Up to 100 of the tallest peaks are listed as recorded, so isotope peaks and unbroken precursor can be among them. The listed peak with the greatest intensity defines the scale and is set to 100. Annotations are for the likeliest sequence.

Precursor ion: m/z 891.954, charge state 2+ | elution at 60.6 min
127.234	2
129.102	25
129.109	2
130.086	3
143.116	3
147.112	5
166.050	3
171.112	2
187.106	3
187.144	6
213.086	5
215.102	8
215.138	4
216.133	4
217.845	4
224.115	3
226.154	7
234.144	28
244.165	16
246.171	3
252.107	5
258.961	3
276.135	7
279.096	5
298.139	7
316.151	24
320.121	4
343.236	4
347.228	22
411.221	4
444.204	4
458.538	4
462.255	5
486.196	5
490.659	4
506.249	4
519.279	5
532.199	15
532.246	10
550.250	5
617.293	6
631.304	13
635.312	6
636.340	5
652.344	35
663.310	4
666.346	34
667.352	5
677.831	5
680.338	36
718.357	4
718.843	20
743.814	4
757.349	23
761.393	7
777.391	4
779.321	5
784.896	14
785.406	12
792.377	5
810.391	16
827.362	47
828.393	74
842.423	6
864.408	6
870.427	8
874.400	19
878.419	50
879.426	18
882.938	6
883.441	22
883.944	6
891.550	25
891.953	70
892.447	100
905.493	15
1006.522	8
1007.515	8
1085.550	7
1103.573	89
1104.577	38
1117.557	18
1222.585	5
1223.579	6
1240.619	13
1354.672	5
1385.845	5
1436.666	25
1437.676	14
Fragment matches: y1 at 147.112; y2 at 234.144; y3 at 347.228; y4 at 462.255; y5 at 519.279; y6 at 666.346; y8 at 878.419; y9 at 1006.522; y10 at 1103.573; y11 at 1240.619; y12 at 1354.672; y12^2 at 677.831; y14^2 at 784.896; y15^2 at 842.423; b2 at 215.102; b3 at 316.151; b6 at 680.338; b7 at 777.391; b8 at 905.493; b10 at 1117.557; b13 at 1436.666; b13^2 at 718.843; y1-H2O at 129.102; y1-NH3 at 130.086; y2-H2O at 216.133; y10-H2O at 1085.550; y11-NH3 at 1223.579; b3-H2O at 298.139; b4-H2O at 411.221; b6-NH3 at 663.310; b15-NH3^2 at 810.391; a2 at 187.106; a6 at 652.344; parent-H2O^2 at 882.938; parent-NH3^2 at 883.441; parent^2 at 891.953; internal TI-CO at 187.144; internal PD at 213.086; internal TI at 215.138; internal NH-CO at 224.115; internal PK at 226.154; internal NH at 252.107; internal DFG at 320.121; internal PDFGD at 532.199; y6 13C at 667.352; y8 13C at 879.426; parent-NH3^2 13C at 883.944; y10 13C at 1104.577; b13 13C at 1437.676
Plausible peptides:
1. VDTINHPKPDFGDISK - 99%
PTMs: none
Elemental formula: C79H123N21O26
Bonds covered: 14 of 15
Organism: Mytilus edulis
Precursor neutral mass: 1781.893 Da

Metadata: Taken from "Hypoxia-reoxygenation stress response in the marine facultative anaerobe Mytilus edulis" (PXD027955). The sample comes from Mytilus edulis. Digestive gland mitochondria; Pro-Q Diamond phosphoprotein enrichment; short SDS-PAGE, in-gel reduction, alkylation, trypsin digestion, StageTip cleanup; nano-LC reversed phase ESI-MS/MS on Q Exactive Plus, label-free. The sample: material: digestive gland mitochondria; extract: phosphoprotein enrichment; treatment: normoxic control. The protease used was trypsin.